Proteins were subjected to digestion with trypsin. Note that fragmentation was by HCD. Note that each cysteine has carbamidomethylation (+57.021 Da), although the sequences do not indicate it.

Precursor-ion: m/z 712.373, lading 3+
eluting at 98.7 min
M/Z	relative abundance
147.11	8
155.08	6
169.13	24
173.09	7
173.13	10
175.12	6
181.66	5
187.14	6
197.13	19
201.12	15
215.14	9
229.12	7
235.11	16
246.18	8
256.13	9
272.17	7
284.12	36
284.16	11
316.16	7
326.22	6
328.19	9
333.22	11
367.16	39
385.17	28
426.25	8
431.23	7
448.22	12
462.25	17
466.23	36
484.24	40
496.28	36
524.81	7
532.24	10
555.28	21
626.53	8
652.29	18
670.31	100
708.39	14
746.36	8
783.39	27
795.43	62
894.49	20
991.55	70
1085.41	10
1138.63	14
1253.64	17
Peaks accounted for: {"y1": 147.11, "y2": 246.18, "y3": 333.22, "y4": 462.25, "y6": 708.39, "y7": 795.43, "y8": 894.49, "y9": 991.55, "y9++": 496.28, "y10": 1138.63, "y11": 1253.64, "b2": 284.12, "b3": 385.17, "b4": 484.24, "b5": 555.28, "b6": 670.31, "b7": 783.39, "b3-H2O": 367.16, "b4-H2O": 466.23, "b6-H2O": 652.29, "a2": 256.13, "internal PV-CO": 169.13, "internal TV-CO": 173.13, "internal PV": 197.13, "internal TV": 201.12, "internal DL": 229.12, "internal SF": 235.11, "internal DLV": 328.19, "internal FPVS": 431.23}
Match: (+26)-EQTVADLVDFPVSFVESVK
Certainty: strong
Modifications: an acetaldehyde adduct on the N-terminus; Calculated mass: 2134.0834 Da; Explained intensity: 85%; Backbone bonds with an ion: 16 of 18; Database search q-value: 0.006; Neutral mass: 2134.097 Da